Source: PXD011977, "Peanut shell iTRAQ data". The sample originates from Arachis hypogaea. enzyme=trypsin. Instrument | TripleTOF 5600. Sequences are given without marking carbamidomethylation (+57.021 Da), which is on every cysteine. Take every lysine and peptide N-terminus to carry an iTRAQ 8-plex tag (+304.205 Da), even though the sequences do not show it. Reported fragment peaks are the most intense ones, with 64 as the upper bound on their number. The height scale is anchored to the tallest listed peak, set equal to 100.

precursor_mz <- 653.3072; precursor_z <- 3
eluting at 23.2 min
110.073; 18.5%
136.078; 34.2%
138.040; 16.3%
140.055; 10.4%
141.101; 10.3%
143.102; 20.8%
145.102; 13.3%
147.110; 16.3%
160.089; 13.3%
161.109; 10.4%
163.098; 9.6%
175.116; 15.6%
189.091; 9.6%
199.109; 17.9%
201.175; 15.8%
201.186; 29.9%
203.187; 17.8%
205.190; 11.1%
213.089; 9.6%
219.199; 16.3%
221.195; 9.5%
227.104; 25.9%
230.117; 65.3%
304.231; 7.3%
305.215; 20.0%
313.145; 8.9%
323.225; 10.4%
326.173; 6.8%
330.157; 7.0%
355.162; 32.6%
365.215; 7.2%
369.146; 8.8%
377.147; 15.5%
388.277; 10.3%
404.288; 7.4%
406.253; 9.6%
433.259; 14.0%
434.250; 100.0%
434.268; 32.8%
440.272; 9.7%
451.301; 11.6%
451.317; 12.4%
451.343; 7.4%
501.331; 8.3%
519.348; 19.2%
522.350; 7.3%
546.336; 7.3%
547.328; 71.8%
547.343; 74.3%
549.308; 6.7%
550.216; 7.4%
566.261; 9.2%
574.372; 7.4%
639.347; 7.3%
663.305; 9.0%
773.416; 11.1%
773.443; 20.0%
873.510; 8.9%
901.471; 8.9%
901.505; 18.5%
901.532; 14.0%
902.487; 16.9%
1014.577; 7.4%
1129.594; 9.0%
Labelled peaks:
- 230.12: y2
- 377.15: y3
- 434.25: b1
- 547.34: b2
- 773.44: b4
- 901.51: b5
- 1014.58: b6
- 1129.59: b7
- 213.09: y2-17
- 406.25: a1
- 519.35: a2
- 355.16: internal-PEQ
- 136.08: imm. Y
- 305.22: intact tag
Matches:
* ELPEQIDTSTYM[+15.9949]PN 0.99
Chemical formula: C77[13C]7H132N19[15N]O31S | Calculated monoisotopic mass: 1956.9293 Da | Precursor mass error: -15.1 ppm | Explained intensity: 39% | Species: Arachis hypogaea | Observed mass: 1956.900 Da | Order not shown by the fragments: P3-E4, T8-Y11, P13-N14